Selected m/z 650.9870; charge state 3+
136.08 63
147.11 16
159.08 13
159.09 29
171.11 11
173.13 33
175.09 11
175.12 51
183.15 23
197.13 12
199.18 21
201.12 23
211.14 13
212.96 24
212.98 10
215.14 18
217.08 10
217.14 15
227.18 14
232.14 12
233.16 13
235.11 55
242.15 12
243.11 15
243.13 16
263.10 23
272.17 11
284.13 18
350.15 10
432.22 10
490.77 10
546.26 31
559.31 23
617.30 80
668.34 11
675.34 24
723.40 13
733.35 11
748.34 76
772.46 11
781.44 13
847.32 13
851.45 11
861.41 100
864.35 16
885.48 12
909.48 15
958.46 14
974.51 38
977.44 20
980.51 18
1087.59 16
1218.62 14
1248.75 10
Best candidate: DFIDNQMLLLMAQQDR (confidence 99%)
Calculated monoisotopic mass: 1949.9339 Da
Precursor mass error: +2.7 ppm
Intensity explained: 48%
Backbone bonds with an ion: 9 of 15
Protein match: protein-serine/threonine phosphatase (SSH3, A0AAA9TQ78)
Residues the ladder does not order: D1-F2, I3-Q6, Q13-D15
Fragment ions:
y1 175.12
y4 546.26
y5 617.30
y6 748.34
y7 861.41
y8 974.51
y9 1087.59
y10 1218.62
b2 263.10
b7 864.35
b8 977.44
b7-NH3 847.32
a2 235.11
int. LL-CO 199.18
int. LL 227.18
int. NQ 243.11

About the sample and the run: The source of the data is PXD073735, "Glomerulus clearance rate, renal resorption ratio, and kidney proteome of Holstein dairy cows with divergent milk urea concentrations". The biological material was derived from Bos taurus. Sample details: strain: German Holstein; material: kidney cortex and medulla; medium: total mixed ration, 15% crude protein. Proteins were subjected to digestion with trypsin. Which instrument? Q Exactive HF.